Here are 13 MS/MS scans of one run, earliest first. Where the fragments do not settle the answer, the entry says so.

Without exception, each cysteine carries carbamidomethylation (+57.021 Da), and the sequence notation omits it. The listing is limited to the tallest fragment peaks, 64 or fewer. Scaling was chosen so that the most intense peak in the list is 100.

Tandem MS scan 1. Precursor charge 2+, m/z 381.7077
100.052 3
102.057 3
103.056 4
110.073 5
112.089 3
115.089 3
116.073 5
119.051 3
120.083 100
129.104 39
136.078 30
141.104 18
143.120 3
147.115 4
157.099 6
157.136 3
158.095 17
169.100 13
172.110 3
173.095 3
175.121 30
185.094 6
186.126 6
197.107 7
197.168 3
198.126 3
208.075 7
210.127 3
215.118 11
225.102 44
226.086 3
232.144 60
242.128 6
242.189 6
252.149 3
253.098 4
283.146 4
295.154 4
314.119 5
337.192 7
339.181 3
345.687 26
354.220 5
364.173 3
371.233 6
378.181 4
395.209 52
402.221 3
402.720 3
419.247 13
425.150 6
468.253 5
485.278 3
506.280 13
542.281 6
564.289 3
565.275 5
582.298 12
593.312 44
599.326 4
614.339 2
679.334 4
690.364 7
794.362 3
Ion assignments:
120.083  imm. F
593.312  y5
175.121  y1
345.687  y6^2+
141.104  a2
158.095  y1-NH3
506.280  y4
419.247  y3
169.100  b2
690.364  y6
112.089  imm. R-NH3
402.221  y3-NH3
Possible peptides:
* APSSPFR via the M+1 peak, probability 98%

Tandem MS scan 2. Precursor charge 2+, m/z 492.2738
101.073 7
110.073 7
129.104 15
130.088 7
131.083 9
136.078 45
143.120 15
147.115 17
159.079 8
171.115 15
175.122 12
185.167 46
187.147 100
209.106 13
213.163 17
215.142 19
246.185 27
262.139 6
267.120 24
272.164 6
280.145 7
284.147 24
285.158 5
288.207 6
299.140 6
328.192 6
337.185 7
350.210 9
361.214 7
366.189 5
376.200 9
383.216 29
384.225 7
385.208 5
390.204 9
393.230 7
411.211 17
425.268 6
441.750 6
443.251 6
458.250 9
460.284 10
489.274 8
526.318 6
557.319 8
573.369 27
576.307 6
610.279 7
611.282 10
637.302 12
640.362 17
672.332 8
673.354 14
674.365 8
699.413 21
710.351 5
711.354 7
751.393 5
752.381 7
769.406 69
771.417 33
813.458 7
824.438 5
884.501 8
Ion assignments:
187.147  a2
769.406  y6
215.142  b2
640.362  y5
175.122  y1
376.200  y6-H2O^2+
752.381  y6-NH3
110.073  imm. H
441.750  y7^2+
425.268  y3
526.318  y4
288.207  y2
385.208  y6^2+
751.393  y6-H2O
Possible peptides:
* TIENTHLR, probability 99%

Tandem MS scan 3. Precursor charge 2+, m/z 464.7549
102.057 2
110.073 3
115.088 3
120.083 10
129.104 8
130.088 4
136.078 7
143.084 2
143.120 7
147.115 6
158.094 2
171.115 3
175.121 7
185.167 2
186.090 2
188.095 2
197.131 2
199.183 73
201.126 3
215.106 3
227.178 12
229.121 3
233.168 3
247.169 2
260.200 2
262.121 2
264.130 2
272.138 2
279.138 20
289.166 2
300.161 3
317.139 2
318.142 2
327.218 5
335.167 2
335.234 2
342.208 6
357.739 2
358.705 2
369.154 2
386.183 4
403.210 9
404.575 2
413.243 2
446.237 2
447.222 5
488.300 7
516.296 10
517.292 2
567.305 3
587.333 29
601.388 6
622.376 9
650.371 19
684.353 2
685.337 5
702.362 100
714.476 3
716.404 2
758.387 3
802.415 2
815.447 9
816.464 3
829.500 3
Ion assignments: nothing assigned
Possible peptides: no confident match

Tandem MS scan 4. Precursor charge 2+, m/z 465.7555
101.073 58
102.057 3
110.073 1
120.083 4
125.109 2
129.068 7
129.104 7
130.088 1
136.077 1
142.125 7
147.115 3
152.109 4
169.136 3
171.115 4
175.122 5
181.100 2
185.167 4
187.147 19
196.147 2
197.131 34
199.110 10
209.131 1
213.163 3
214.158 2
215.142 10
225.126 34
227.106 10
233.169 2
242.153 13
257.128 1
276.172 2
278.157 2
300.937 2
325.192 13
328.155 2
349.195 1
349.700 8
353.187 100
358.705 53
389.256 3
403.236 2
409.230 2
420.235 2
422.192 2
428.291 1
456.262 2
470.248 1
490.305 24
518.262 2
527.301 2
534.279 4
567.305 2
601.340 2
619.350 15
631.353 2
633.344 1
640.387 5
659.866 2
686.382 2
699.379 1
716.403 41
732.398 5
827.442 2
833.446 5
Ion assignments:
199.110  b2
175.122  y1
732.398  y6
833.446  y7
171.115  a2
181.100  b2-H2O
518.262  y4
631.353  y5
403.236  y3
Possible peptides:
* PTTIDIDR, probability 90%

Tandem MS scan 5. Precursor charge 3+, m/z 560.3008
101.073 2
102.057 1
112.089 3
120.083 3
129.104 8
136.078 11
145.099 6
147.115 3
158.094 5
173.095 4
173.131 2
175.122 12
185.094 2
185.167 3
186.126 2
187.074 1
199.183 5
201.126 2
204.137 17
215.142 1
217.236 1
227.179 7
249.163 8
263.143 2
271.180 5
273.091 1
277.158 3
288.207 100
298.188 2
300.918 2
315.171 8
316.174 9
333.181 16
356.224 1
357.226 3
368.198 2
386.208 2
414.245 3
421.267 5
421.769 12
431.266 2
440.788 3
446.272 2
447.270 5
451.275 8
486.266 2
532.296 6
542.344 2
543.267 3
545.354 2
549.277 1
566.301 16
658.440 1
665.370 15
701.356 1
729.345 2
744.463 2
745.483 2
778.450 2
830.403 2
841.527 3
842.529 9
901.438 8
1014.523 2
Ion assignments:
288.207  y2
566.301  y4
665.370  y5
175.122  y1
136.078  imm. Y
249.163  internal-YI-CO
901.438  b9
451.275  y3
145.099  a2
158.094  y1-NH3
271.180  y2-NH3
173.095  b2
277.158  internal-YI
112.089  imm. R-NH3
830.403  b8
778.450  y6
1014.523  b10
486.266  internal-KLDE
701.356  b7
549.277  y4-NH3
102.057  imm. E
Possible peptides:
* TAGDKLDEAIVN[+0.9840]YIR, probability 99%

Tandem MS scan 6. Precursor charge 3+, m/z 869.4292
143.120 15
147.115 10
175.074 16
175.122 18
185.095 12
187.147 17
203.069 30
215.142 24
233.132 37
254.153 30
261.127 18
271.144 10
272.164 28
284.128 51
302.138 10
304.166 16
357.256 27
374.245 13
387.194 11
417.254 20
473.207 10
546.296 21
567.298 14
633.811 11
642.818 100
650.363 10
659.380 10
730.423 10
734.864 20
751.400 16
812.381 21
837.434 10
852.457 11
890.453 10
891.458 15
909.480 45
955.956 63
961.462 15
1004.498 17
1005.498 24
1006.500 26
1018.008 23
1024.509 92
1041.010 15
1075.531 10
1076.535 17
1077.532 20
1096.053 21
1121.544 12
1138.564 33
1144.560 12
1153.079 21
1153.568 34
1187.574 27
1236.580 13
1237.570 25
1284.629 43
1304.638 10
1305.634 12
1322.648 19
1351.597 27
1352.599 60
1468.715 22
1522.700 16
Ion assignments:
642.818  y11^2+
1024.509  y9
284.128  b3-H2O
909.480  y8
1284.629  y11
233.132  internal-PY-CO
1138.564  b11
203.069  b2
1187.574  y10
1006.500  y9-H2O
215.142  internal-LT
1018.008  y18^2+
1468.715  y13
1153.079  y21^2+
1096.053  y20^2+
734.864  y13^2+
1322.648  b13
261.127  internal-PY
187.147  internal-LT-CO
175.074  a2
961.462  y17^2+
374.245  y3
1305.634  b13-NH3
185.095  internal-PS
1144.560  y21-NH3^2+
1121.544  b11-NH3
852.457  y7
633.811  y11-H2O^2+
271.144  internal-VNG
473.207  b5
1304.638  b13-H2O
302.138  b3
147.115  y1
650.363  y5
Possible peptides:
* DSVNGVLTHNTPSPYN[+0.9840]GTTFENIK, probability 99%

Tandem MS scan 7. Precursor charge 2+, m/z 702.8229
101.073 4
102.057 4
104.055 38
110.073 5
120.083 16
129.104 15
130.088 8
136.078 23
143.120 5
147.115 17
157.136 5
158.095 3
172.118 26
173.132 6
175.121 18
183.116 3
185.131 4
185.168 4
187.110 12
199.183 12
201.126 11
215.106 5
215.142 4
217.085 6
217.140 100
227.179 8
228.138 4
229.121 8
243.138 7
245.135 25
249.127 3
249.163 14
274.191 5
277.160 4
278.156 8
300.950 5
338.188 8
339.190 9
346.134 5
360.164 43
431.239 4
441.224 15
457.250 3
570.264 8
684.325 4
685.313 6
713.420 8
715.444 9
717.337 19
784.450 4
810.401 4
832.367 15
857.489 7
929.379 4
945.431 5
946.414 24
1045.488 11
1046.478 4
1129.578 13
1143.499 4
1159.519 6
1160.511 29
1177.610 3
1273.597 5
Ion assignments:
217.140  a2
360.164  b3
104.055  imm. M
1160.511  y9
245.135  b2
946.414  y7
136.078  imm. Y
717.337  y5
147.115  y1
120.083  imm. F
441.224  y3
129.104  y1-H2O
832.367  y6
187.110  internal-DV-CO
201.126  internal-LD-CO
1045.488  y8
278.156  y2
229.121  internal-LD
570.264  y4
130.088  y1-NH3
1273.597  y10
215.106  internal-DV
102.057  imm. E
929.379  y7-NH3
Possible peptides:
* MLDVNN[+0.9840]FEYMK, probability 98%

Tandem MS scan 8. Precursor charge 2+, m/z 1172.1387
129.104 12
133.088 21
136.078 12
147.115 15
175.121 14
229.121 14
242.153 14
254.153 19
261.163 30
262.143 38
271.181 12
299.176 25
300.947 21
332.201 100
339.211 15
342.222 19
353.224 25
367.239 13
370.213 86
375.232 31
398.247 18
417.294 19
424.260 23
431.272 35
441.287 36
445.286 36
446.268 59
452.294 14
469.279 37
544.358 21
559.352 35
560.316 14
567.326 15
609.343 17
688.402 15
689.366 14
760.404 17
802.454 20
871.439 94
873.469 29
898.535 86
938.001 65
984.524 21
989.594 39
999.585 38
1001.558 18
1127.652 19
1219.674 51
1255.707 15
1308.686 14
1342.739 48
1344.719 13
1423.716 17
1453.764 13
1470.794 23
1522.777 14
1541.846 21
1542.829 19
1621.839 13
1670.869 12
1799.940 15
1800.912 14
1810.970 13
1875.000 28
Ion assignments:
332.201  b3
898.535  y8
446.268  y4
1342.739  y12
999.585  y9
262.143  y2
445.286  b4
559.352  y5
431.272  internal-FALV
375.232  y3
261.163  b2
1470.794  y13
544.358  b5
984.524  b9-NH3
1541.846  y14
417.294  a4
1127.652  y10
147.115  y1
1799.940  y16
688.402  y6
1255.707  y11
1453.764  y13-NH3
1670.869  y15
129.104  y1-H2O
Possible peptides:
* IFALVEEAQSQQTPLELAIDK, probability 90%

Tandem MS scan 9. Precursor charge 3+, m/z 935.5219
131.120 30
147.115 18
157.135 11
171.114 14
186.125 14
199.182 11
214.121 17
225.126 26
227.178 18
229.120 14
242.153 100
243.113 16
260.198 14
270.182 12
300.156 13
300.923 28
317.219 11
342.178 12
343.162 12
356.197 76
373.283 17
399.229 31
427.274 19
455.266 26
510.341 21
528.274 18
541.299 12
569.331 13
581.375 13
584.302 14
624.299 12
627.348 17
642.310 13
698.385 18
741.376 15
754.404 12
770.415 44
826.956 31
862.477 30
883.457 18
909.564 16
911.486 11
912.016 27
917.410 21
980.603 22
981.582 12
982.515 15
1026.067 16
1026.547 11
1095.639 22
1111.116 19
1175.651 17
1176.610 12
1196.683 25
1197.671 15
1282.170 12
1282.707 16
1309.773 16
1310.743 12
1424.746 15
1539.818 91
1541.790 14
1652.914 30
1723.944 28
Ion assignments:
242.153  b2
1539.818  y14
356.197  b3
770.415  y14^2+
399.229  internal-VEGL
826.956  y15^2+
862.477  y16^2+
1652.914  y15
1723.944  y16
912.016  y17^2+
225.126  b2-NH3
455.266  b4
1196.683  y11
980.603  y9
1095.639  y10
510.341  y4
1111.116  y21^2+
427.274  a4
227.178  internal-LL
883.457  b8
147.115  y1
373.283  y3
1175.651  y22^2+
214.121  internal-NV
243.113  internal-QN
909.564  y8
1026.067  y19^2+
1309.773  y12
982.515  b9
260.198  y2
584.302  b5
229.120  internal-VE
186.125  internal-NV-CO
171.114  internal-GL
581.375  y5
754.404  b7
1282.170  y24^2+
624.299  b6-NH3
342.178  internal-QNV
199.182  internal-LL-CO
Possible peptides:
* IQNVEGLEVVAIN[+0.9840]DLTDASQLAHLLK, probability 95%

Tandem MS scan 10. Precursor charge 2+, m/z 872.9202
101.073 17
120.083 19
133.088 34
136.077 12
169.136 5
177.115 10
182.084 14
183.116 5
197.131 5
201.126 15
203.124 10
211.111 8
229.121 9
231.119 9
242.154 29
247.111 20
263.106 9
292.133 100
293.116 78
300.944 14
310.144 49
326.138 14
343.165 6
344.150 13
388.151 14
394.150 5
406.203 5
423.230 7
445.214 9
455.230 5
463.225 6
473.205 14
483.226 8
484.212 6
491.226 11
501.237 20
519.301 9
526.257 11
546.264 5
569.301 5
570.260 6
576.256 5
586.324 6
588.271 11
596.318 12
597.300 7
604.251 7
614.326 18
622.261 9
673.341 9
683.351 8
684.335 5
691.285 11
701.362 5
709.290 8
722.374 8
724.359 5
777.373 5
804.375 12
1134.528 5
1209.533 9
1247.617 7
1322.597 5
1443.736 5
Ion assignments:
292.133  y2-H2O
293.116  y2-NH3
310.144  y2
120.083  imm. F
101.073  imm. Q
201.126  a2
326.138  b3-H2O
473.205  b4-H2O
182.084  y1
388.151  internal-GTND
344.150  b3
804.375  b7-H2O
136.077  imm. Y
691.285  b6-H2O
1209.533  b11
622.261  b5
229.121  b2
709.290  b6
211.111  b2-H2O
604.251  b5-H2O
423.230  y3
343.165  internal-NDL
394.150  internal-DFM
406.203  y3-NH3
Possible peptides:
* EVDFMSIGTNDLIQY, probability 99%

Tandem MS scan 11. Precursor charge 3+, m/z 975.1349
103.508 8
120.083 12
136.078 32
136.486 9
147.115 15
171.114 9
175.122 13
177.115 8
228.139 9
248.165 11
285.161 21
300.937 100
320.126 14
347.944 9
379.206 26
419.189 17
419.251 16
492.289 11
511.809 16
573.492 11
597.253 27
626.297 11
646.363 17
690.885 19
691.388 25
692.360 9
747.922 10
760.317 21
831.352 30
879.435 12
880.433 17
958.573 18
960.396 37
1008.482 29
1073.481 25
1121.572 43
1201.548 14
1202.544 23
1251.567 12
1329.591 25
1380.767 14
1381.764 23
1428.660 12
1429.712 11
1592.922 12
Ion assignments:
1121.572  y10
136.078  imm. Y
1008.482  y9
379.206  y3
285.161  b3
880.433  y8 isotope
147.115  y1
320.126  internal-FDG
1251.567  b12
879.435  y8
120.083  imm. F
248.165  y2
492.289  y4
171.114  b2
Possible peptides:
* AVNPDTGAQYAYMFDGVIENASDIMTK via the M+2 peak, probability 90%

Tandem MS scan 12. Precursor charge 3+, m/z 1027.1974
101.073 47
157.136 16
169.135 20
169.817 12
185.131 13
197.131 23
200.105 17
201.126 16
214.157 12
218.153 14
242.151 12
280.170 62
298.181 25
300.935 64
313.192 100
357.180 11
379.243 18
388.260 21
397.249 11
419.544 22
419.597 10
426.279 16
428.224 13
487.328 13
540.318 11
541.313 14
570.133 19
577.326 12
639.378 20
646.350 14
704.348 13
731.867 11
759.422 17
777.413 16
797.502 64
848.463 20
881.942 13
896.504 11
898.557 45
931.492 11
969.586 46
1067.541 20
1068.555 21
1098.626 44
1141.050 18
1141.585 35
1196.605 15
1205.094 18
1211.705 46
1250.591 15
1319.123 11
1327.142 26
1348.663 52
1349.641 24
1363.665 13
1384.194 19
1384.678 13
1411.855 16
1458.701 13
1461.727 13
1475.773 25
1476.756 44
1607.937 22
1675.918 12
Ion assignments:
313.192  b3
1348.663  y12
101.073  imm. Q
1327.142  y24^2+
388.260  y4
1067.541  y20^2+
1141.050  y21^2+
1205.094  y22^2+
759.422  y7
157.136  a2
426.279  b4
201.126  y2-NH3
1196.605  y22-NH3^2+
646.350  y6
218.153  y2
541.313  b5
185.131  b2
881.942  y16^2+
1461.727  y13
242.151  internal-AVA
896.504  y8
357.180  internal-QID
Possible peptides:
* LAQIDEQFGNSLSTLISDSYHIEEAVAK via the M+1 peak, probability 90%

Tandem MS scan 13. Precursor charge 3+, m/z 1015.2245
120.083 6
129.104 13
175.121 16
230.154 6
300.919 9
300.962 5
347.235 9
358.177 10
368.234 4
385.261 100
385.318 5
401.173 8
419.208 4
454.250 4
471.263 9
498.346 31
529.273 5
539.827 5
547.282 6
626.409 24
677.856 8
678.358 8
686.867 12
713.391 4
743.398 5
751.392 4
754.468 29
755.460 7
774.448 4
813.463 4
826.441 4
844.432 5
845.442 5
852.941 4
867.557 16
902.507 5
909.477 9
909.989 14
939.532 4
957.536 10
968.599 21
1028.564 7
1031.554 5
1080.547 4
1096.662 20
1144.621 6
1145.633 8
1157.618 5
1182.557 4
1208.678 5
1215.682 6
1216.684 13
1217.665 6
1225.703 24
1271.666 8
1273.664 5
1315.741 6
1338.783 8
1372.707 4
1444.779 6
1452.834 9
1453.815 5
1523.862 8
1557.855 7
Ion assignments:
385.261  y3
498.346  y4
754.468  y6
626.409  y5
1225.703  y10
968.599  y8
1096.662  y9
867.557  y7
175.121  y1
686.867  b13^2+
957.536  b9
909.477  b17^2+
1452.834  y12
471.263  internal-QTLQ
678.358  b13-NH3^2+
677.856  b13-H2O^2+
401.173  b4-H2O
1338.783  y11
1523.862  y13
1271.666  b12
1028.564  b10
120.083  imm. F
547.282  b5
230.154  internal-TK
1157.618  b11
743.398  b7
1208.678  y10-NH3
539.827  y9-H2O^2+
529.273  b5-H2O
844.432  b16-NH3^2+
368.234  y3-NH3
939.532  b9-H2O
751.392  b14-H2O^2+
852.941  b16^2+
1372.707  b13
826.441  b8-H2O
Possible peptides:
* TDTTKPVTIAENTFANLEQTLQQLPIR via the M+1 peak, probability 99%

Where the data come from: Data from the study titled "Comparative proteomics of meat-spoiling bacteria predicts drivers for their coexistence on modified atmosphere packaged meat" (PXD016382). Digestion was done with trypsin. Precursors were fragmented using HCD; instrument: Q Exactive HF-X.